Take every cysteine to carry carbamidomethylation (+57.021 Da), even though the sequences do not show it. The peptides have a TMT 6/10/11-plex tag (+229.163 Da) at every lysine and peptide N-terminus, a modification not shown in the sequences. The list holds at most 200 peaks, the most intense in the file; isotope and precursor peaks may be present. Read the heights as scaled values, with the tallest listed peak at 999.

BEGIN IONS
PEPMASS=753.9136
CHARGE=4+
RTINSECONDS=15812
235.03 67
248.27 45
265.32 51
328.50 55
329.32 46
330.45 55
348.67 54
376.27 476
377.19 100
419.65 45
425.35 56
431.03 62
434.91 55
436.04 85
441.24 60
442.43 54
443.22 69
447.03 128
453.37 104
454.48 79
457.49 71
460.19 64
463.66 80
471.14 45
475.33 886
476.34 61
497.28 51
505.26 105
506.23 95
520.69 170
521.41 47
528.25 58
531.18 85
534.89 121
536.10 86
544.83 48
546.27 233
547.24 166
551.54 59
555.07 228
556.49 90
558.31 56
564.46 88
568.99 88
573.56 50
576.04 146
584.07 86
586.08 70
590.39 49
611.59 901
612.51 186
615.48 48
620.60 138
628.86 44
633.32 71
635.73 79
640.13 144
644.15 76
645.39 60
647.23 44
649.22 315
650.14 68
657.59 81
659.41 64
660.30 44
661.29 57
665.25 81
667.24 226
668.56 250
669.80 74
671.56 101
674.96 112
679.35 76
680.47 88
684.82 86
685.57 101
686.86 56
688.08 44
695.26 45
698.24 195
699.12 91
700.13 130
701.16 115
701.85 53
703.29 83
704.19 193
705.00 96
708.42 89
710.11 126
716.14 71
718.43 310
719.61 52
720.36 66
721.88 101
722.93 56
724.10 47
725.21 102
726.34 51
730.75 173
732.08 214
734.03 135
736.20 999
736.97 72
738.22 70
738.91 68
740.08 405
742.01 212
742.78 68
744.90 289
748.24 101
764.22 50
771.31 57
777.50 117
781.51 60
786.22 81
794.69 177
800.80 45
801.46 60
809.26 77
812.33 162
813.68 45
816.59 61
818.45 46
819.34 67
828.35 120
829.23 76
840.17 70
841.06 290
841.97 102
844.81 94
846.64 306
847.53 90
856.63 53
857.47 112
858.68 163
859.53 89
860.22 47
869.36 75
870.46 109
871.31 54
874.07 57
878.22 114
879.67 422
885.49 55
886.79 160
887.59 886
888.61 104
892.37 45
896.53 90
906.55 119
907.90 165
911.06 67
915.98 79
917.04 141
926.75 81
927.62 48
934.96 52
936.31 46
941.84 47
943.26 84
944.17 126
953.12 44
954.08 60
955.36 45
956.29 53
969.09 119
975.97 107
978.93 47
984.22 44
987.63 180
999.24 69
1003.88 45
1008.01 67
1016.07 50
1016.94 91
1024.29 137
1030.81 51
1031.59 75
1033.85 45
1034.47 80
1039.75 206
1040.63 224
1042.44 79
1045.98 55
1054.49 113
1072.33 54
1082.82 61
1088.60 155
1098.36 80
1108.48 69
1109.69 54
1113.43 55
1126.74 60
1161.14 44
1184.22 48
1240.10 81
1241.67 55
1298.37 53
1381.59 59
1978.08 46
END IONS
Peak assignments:
* 376.27 = y1 +K
* 475.33 = y2 +V
* 546.27 = y3 +A
* 818.45 = y6 +GSQ
* 453.37 = y7^2 +S
* 534.89 = y8^2 +Y
* 794.69 = y13^2
* 858.68 = y14^2 +Q
* 886.79 = y15^2 +G
* 668.56 = b4
* 926.75 = b8
* 1039.75 = b9 +L
* 1126.74 = b10 +S
* 649.22 = b12^2 +IG
* 1054.49 = b19^2
* 1088.60 = b20-H2O^2
* 377.19 = y1 13C
* 476.34 = y2 13C
* 927.62 = b8 13C
Possible identities:
- VLILGSGGLSIGQAGEFDYSGSQAVK isolated at M+1 45%
- VLILGSGGLSIGQ[+0.9840]AGEFDYSGSQAVK 20%
- VLILGSGGLSIGQAGEFDYSGSQ[+0.9840]AVK 10%

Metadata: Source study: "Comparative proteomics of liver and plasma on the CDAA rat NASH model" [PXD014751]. The sample under study is from Rattus norvegicus. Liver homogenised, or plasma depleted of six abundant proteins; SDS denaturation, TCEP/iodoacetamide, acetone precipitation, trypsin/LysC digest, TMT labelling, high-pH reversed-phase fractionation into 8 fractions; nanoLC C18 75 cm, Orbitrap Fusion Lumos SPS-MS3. Experimental condition: strain: Han Wistar (RjHan:WI); time: 12 weeks on diet; diet: CDAA and CSAA animals mixed in one TMT plex. The proteins were cleaved with trypsin. How were the spectra acquired? On Orbitrap Fusion Lumos, using CID. Fragment tolerance: 0.5 m/z.